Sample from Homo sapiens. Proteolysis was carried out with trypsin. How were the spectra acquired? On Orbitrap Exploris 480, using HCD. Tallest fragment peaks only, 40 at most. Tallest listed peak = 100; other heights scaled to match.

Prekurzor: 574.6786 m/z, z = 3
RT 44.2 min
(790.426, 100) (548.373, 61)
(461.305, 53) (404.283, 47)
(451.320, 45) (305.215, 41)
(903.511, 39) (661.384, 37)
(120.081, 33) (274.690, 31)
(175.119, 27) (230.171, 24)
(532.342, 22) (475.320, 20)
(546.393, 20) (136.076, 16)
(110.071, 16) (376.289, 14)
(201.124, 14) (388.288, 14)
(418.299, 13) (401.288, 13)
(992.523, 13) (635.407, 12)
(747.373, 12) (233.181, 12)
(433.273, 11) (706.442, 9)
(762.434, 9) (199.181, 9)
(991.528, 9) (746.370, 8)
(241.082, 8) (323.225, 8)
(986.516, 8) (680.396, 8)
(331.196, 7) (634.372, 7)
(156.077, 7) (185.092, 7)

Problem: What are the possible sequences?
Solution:
* [TMTpro]-VQEELLASPK[TMTpro], 99%

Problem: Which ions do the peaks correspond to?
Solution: {"451.320": "y1", "548.373": "y2", "274.690": "y2(2+)", "635.407": "y3", "706.442": "y4", "404.283": "b1", "532.342": "b2", "661.384": "b3", "790.426": "b4", "903.511": "b5", "376.289": "a1", "762.434": "a4", "185.092": "internal-SP", "305.215": "tag ion"}

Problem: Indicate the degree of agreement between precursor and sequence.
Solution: Calculated m/z: 574.6813; error: -4.7 ppm.